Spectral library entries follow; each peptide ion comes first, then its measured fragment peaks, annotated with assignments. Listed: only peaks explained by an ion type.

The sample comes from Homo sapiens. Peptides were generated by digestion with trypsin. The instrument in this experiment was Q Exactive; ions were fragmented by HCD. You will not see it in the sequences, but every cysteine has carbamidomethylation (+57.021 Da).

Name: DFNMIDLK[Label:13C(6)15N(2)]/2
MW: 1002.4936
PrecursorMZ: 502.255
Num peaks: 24
104.05 6 M immonium
120.08 57 F immonium
137.12 16 y1-H2O
155.13 23 y1
201.12 7 internal-ID-CO
218.10 11 internal-NM-CO
229.12 3 internal-ID
235.11 100 a2
245.09 3 b2-H2O
246.09 15 internal-NM
250.20 3 y2-H2O
262.12 3 internal-FN
263.10 9 b2
268.21 32 y2
359.17 6 internal-NMI
360.16 9 internal-MID
365.23 3 y3-H2O
377.15 5 b3
383.24 18 y3
474.20 8 internal-NMID
496.32 9 y4
627.36 8 y5
724.38 6 y6-NH3
741.40 15 y6
Posterior probability: 0.99

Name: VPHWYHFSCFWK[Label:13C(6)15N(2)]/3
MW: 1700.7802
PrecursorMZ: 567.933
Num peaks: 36
110.07 100 H immonium
120.08 90 F immonium
133.04 6 C(cam) immonium
136.08 7 Y immonium
137.12 33 y1-H2O
155.13 30 y1
159.09 83 W immonium
169.13 11 a2
197.13 7 b2
207.12 8 internal-PH-CO
235.12 54 internal-PH
248.07 6 internal-SC
285.13 5 internal-HF
296.15 17 internal-HW-CO
301.13 6 internal-YH
324.14 23 internal-HW
341.21 23 y2
377.13 5 internal-FSC-H2O
395.14 11 internal-FSC
421.19 8 internal-PHW
487.21 17 internal-HWY
488.27 7 y3
502.56 11 y10^3
510.24 10 y7^2
534.91 11 y11^3
584.26 5 internal-PHWY
624.26 7 internal-HWYH
648.30 6 y4
684.81 5 y9^2
721.31 8 internal-PHWYH
735.33 23 y5
753.33 9 y10^2
882.40 22 y6
1019.46 12 y7
1182.52 10 y8
1368.60 5 y9
Posterior probability: 0.99

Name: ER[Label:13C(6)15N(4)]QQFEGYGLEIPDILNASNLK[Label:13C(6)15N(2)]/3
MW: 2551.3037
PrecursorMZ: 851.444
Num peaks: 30
101.07 5 Q immonium
102.06 10 a1
120.08 34 F immonium
136.08 46 Y immonium
143.12 27 internal-GL-CO
155.13 6 y1
171.11 21 internal-GL
185.09 10 internal-PD-CO
213.09 54 internal-PD
215.14 8 internal-LE-CO
228.13 25 internal-LN
243.13 7 internal-LE
268.21 6 y2
326.17 30 internal-IPD
382.25 5 y3
439.25 6 internal-IPDI
469.28 19 y4
540.32 17 y5
546.81 19 y10^2
552.28 9 b4
654.36 28 y6
767.44 23 y7
828.38 21 b6
880.52 27 y8
885.40 9 b7
995.55 9 y9
1048.46 17 b8
1092.61 100 y10
1105.48 37 b9
1347.62 63 b11
Posterior probability: 0.99